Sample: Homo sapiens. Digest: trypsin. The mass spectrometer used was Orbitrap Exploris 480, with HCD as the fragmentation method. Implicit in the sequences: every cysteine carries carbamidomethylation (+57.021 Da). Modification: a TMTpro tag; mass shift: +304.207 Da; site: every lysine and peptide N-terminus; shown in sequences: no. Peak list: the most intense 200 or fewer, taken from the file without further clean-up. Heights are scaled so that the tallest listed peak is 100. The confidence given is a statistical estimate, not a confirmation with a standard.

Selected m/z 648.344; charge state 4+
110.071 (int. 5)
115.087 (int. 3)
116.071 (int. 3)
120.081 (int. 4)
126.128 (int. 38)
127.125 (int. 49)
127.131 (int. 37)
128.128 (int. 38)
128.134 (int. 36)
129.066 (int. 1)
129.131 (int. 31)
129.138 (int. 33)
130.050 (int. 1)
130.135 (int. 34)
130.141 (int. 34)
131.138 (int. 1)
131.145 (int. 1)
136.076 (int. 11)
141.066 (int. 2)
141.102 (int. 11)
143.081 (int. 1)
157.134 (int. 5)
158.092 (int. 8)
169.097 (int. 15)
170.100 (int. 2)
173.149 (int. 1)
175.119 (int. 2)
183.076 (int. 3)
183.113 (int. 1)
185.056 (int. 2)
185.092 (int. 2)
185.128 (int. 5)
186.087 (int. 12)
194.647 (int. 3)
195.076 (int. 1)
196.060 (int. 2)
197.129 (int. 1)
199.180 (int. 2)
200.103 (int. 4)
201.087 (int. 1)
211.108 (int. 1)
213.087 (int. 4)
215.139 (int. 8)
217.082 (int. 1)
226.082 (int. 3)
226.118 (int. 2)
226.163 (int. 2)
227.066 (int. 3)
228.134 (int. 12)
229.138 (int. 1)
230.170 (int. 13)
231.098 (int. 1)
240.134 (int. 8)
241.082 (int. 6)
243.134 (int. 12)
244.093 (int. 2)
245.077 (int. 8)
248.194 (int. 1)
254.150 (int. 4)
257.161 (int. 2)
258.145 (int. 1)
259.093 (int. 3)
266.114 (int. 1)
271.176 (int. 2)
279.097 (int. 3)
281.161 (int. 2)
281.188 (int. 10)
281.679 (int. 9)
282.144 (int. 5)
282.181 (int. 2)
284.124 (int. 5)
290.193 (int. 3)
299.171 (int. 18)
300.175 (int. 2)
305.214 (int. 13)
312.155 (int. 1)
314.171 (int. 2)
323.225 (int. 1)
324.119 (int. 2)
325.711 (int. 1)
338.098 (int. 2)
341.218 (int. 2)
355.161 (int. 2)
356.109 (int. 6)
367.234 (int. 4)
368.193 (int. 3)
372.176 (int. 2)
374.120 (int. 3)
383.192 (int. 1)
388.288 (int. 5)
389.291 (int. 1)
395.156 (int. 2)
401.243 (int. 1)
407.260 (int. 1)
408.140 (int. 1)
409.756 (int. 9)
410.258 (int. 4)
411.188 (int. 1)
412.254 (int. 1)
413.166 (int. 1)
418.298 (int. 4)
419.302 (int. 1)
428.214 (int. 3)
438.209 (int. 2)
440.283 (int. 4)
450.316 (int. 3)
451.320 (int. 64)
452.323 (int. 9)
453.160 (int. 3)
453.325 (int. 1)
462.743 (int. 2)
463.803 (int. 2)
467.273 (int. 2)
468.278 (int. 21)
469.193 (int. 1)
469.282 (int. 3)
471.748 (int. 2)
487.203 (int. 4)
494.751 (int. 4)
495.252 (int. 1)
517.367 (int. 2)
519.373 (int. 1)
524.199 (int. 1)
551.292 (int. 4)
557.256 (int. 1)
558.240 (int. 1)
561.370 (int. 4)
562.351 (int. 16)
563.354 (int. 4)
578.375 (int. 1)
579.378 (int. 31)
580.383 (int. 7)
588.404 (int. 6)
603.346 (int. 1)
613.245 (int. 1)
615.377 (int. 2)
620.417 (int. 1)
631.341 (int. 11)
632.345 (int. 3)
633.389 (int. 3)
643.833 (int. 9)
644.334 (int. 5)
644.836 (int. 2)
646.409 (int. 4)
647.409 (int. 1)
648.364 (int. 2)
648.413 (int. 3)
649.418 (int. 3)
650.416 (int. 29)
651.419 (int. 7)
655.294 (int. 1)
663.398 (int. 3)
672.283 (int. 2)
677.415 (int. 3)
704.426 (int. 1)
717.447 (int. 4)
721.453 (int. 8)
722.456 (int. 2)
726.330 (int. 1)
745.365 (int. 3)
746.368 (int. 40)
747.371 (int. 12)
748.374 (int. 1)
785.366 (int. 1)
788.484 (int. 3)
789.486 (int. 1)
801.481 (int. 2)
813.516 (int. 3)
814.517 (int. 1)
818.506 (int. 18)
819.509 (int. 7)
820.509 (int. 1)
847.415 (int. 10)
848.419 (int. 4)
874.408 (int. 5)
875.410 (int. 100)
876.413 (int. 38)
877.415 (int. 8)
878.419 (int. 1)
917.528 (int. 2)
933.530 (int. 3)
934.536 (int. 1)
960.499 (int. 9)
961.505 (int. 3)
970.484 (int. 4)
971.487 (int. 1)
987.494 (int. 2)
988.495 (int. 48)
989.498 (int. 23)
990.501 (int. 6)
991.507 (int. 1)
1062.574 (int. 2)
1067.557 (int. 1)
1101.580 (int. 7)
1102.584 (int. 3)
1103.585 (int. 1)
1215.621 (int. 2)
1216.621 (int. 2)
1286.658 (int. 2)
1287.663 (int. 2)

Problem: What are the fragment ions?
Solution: internal-AA-CO = 115.087, reporter ion = 126.128, reporter ion = 127.125, reporter ion = 127.131, reporter ion = 128.128, reporter ion = 128.134, reporter ion = 129.131, reporter ion = 129.138, reporter ion = 130.135, reporter ion = 130.141, reporter ion = 131.138, reporter ion = 131.145, Imm-Y = 136.076, internal-PA-CO = 141.102, internal-AA = 143.081, internal-AL-CO = 157.134, internal-NA-CO = 158.092, internal-PA = 169.097, internal-PA isotope = 170.100, internal-DP-CO = 185.092, internal-AL = 185.128, internal-NA = 186.087, internal-AQ = 200.103, internal-DP = 213.087, internal-EI-CO = 215.139, internal-DE-CO = 217.082, y1 2+ = 226.163, internal-DE-H2O = 227.066, internal-IN = 228.134, internal-IN isotope = 229.138, internal-EE-CO = 231.098, internal-PAA = 240.134, internal-EE-H2O = 241.082, internal-EI = 243.134, internal-DE = 245.077, internal-EE = 259.093, internal-YD = 279.097, y2-NH3 2+ = 281.679, y2-NH3 2+ isotope = 282.181, internal-DPA = 284.124, y2 2+ = 290.193, internal-INA = 299.171, internal-INA isotope = 300.175, tag ion = 305.214, internal-ALE = 314.171, y3 2+ = 325.711, internal-IIN = 341.218, internal-DPAA = 355.161, internal-EED-H2O = 356.109, internal-PAAQ = 368.193, internal-LEE = 372.176, internal-EED = 374.120, y5-NH3 2+ = 401.243, internal-YDE = 408.140, y5 2+ = 409.756, y5 2+ isotope = 410.258, internal-IINA = 412.254, internal-EDPA = 413.166, internal-NALE = 428.214, a1 = 440.283, y1 = 451.320, y1 isotope = 452.323, y1 2nd isotope = 453.325, y6 2+ = 467.273, b1 = 468.278, b1 isotope = 469.282, internal-LEED = 487.203, y2-H2O = 561.370, y2-NH3 = 562.351, y2-NH3 isotope = 563.354, y2 = 579.378, y2 isotope = 580.383, a2 = 603.346, b2 = 631.341, b2 isotope = 632.345, y3-NH3 = 633.389, y3 = 650.416, y3 isotope = 651.419, y4-NH3 = 704.426, y4 = 721.453, y4 isotope = 722.456, b3 = 746.368, b3 isotope = 747.371, b3 2nd isotope = 748.374, y5-NH3 = 801.481, y5 = 818.506, y5 isotope = 819.509, y5 2nd isotope = 820.509, a4 = 847.415, a4 isotope = 848.419, b4 = 875.410, b4 isotope = 876.413, b4 2nd isotope = 877.415, b4 3rd isotope = 878.419, y6 = 933.530, y6 isotope = 934.536, a5 = 960.499, a5 isotope = 961.505, b5-H2O = 970.484, b5-H2O isotope = 971.487, b5 = 988.495, b5 isotope = 989.498, b5 2nd isotope = 990.501, b5 3rd isotope = 991.507, y7 = 1062.574, b6 = 1101.580, b6 isotope = 1102.584, b6 2nd isotope = 1103.585, b7 = 1215.621, b7 isotope = 1216.621, b8 = 1286.658, b8 isotope = 1287.663

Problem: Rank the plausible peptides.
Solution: YYDEIINALEEDPAAQK
P(correct): 0.99

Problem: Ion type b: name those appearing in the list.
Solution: b1, b2, b3, b4, b5, b6, b7 and b8.